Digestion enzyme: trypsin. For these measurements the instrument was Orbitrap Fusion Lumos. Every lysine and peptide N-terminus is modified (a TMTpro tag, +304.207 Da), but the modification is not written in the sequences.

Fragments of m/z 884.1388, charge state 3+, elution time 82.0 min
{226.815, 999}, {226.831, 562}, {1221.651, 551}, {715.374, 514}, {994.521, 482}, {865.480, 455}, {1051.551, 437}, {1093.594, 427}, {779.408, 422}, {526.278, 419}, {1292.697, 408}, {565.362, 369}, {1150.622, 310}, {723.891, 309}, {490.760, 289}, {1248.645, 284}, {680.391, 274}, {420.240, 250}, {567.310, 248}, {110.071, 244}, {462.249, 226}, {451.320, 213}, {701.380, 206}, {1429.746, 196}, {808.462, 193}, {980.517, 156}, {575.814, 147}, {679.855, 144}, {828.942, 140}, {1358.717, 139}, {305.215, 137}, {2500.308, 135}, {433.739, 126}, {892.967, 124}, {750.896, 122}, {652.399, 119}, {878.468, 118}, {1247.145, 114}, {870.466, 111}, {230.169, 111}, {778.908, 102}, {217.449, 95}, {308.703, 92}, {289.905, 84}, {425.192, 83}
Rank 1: DFLWGGAVAAHQVEGGWNK
Estimated confidence: near certain
Other possibilities: none found
Mods: only the fixed ones; Formula: C110[13C]14H182N28[15N]4O32; Error: -0.1 ppm; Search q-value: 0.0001; Residues whose order the peaks leave open: G16-W17
Fragment matches:
110.071 immonium H
305.215 intact tag
420.240 b1
451.320 y1
565.362 y2
567.310 b2
652.399 a3
679.855 y9^2+
680.391 b3
715.374 b11^2+
750.896 y11^2+
779.408 b12^2+
808.462 y4
828.942 b13^2+
865.480 y5
878.468 precursor-NH3^3+
892.967 y15^2+
980.517 b6
994.521 y6
1051.551 b7
1093.594 y7
1150.622 b8
1221.651 b9
1292.697 b10
1358.717 y9
1429.746 b11